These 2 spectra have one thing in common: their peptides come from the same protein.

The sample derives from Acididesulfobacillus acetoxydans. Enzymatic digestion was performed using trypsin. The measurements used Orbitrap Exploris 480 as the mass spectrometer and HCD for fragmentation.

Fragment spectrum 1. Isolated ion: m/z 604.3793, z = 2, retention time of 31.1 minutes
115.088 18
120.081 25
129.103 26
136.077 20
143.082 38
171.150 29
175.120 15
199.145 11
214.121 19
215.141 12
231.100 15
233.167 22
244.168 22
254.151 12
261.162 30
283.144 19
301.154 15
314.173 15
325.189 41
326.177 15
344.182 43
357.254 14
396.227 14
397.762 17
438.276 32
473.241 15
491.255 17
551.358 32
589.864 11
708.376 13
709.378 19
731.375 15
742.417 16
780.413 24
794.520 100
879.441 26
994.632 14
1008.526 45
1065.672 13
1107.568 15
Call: AAASLPNLLLPK (confidence 0.99)
Labelled peaks: 794.520 -> y7; 325.189 -> internal LPN; 143.082 -> b2; 551.358 -> internal PNLLL; 438.276 -> internal LPNL; 129.103 -> y1-H2O; 244.168 -> y2; 214.121 -> b3; 283.144 -> b4-H2O; 115.088 -> a2; 397.762 -> y7++; 301.154 -> b4; 396.227 -> b5-H2O; 994.632 -> y9; 357.254 -> y3; 1065.672 -> y10

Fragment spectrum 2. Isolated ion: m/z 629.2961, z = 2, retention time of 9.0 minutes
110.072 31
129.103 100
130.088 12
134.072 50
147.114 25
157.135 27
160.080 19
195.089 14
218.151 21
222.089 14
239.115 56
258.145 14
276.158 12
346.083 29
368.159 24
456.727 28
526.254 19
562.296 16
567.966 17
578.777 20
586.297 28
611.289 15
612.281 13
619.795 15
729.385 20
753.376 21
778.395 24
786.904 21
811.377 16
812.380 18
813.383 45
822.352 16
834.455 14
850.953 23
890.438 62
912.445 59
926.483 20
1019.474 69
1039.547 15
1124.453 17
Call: THEHNLGMYR (confidence 0.99)
Labelled peaks: 1019.474 -> y8; 890.438 -> y7; 239.115 -> b2; 110.072 -> imm. H; 368.159 -> b3; 753.376 -> y6; 578.777 -> y9++

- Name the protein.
  4-hydroxybenzoate decarboxylase subunit C (DEACI_2493, A0A8S0WPC2).

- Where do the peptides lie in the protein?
  AAASLPNLLLPK (84-95), THEHNLGMYR (163-172).

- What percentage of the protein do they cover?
  Of the 595 residues in the protein, the peptides cover 22, or 4%.